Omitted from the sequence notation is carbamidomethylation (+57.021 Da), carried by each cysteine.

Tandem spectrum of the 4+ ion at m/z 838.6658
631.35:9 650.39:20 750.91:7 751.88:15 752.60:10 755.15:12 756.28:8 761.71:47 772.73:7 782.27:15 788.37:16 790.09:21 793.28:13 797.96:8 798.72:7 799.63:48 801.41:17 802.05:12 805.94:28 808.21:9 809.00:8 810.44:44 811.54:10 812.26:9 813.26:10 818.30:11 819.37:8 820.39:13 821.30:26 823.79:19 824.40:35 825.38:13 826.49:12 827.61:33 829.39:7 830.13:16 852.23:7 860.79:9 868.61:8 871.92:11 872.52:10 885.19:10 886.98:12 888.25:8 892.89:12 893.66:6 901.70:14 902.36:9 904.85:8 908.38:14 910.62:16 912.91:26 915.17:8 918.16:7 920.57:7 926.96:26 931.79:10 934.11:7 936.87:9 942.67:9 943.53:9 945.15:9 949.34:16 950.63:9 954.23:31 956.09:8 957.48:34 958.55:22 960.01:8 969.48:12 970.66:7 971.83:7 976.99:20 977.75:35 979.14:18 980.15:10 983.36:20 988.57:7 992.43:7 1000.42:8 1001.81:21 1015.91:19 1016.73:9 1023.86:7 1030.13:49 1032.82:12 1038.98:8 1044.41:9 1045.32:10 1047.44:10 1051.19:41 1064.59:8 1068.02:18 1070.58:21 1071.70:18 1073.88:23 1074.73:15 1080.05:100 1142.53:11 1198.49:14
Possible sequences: not identified
Observed mass: 3350.634 Da

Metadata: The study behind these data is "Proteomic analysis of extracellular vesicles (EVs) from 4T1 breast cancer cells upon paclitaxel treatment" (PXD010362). Biological source: Mus musculus. The sample: strain: 4T1; material: extracellular vesicles; treatment: paclitaxel; time: 72 h; medium: EV-depleted medium with 5% FBS. The peptides were measured on LTQ Orbitrap Elite. MS2 resolution: low (0.5 m/z tolerance).